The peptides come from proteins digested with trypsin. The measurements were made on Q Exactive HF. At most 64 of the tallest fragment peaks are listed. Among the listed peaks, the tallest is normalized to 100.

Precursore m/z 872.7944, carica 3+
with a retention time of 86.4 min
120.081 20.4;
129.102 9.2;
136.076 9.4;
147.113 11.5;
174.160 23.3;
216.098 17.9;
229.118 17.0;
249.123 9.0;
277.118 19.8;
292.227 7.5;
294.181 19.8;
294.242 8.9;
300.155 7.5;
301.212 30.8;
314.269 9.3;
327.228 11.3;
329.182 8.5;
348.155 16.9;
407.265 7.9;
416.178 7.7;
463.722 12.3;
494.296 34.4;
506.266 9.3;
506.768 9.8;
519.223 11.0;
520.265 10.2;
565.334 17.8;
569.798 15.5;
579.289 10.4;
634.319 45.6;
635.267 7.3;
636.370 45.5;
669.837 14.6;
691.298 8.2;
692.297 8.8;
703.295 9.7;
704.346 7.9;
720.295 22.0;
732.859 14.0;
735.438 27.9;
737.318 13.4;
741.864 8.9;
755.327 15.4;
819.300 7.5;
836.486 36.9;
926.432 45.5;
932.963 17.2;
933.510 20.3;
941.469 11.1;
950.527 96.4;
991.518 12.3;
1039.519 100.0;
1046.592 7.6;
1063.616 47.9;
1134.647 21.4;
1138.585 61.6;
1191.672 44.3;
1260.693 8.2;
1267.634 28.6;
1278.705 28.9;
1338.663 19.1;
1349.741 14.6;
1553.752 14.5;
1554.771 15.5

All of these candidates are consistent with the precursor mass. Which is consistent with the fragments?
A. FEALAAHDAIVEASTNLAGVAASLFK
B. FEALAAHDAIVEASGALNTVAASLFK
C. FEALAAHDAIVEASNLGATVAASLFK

Select B (FEALAAHDAIVEASGALNTVAASLFK).

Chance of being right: 99%
Fragment matches: 147.113 y1; 294.181 y2; 407.265 y3; 494.296 y4; 565.334 y5; 636.370 y6; 735.438 y7; 836.486 y8; 950.527 y9; 1063.616 y10; 1134.647 y11; 1191.672 y12; 1278.705 y13; 1349.741 y14; 277.118 b2; 348.155 b3; 926.432 b9; 463.722 b9^2; 1039.519 b10; 520.265 b10^2; 1138.585 b11; 569.798 b11^2; 1267.634 b12; 634.319 b12^2; 1338.663 b13; 669.837 b13^2; 741.864 b15^2; 1553.752 b16; 941.469 b19^2; 129.102 y1-H2O; 933.510 y9-NH3; 1046.592 y10-NH3; 1260.693 y13-H2O; 704.346 b14-H2O^2; 732.859 b15-H2O^2; 932.963 b19-NH3^2; 249.123 a2; 216.098 internal NT; 229.118 internal VE; 300.155 internal DAI; 329.182 internal LNT; 120.081 immonium F